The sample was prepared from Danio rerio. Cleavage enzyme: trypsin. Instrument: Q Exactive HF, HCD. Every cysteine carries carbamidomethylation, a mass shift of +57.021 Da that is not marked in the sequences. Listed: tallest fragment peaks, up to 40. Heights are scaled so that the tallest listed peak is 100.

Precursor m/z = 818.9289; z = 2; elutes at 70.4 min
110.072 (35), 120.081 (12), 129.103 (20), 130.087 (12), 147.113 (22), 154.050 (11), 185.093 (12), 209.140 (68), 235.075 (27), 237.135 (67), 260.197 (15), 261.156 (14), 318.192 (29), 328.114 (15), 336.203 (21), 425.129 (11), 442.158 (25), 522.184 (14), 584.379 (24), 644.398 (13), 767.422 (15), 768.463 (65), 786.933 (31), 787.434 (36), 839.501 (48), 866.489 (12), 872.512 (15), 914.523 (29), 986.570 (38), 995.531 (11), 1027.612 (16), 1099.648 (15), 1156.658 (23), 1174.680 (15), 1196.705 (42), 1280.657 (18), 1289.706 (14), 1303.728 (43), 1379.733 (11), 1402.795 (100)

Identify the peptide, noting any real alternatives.
SM[Oxidation]LDFLSQRPWLK - near certain, 99%

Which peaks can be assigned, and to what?
immonium F 120.081; y1-H2O 129.103; y1-NH3 130.087; y1 147.113; b2 235.075; y2 260.197; p-CH4SO++ 786.933; p-CH4SO++ isotope 787.434; y7 914.523; y8 1027.612; y9-H2O 1156.658; y9 1174.680; y10 1289.706; y11 1402.795

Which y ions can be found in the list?
y1, y2, y7, y8, y9, y10 and y11.